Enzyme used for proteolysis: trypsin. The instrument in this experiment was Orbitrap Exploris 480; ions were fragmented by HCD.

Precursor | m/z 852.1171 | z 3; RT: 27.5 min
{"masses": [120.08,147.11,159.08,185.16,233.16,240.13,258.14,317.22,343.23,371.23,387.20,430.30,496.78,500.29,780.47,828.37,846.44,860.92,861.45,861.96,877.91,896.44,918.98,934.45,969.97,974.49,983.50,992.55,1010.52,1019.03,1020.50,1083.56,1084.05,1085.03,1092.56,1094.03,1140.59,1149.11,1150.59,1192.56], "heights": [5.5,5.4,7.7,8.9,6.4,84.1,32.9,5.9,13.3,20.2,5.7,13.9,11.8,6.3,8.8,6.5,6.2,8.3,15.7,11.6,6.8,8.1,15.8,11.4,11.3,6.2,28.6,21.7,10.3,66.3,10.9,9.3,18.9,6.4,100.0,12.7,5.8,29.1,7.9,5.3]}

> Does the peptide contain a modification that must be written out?
None.

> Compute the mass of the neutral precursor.
The calculation (m/z − 1.00728) × 3 returns 2553.329 Da.

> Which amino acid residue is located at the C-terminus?
Lysine, i.e. K.

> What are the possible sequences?
1. ASVIFAEDTSRLNGTPDNHVLAVK [99%]

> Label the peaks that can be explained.
Imm-F	120.08
y1	147.11
b2	159.08
b3-H2O	240.13
b3	258.14
y3	317.22
a4	343.23
b4	371.23
y4	430.30
y9++	496.78
b5-H2O	500.29
y7	780.47
prec-NH3+++	846.44
y17++	918.98
b9	934.45
y18-H2O++	974.49
y18++	983.50
y9	992.55
y19-NH3++	1010.52
y19++	1019.03
y20-NH3++	1084.05
y20++	1092.56
y21-NH3++	1140.59
y21++	1149.11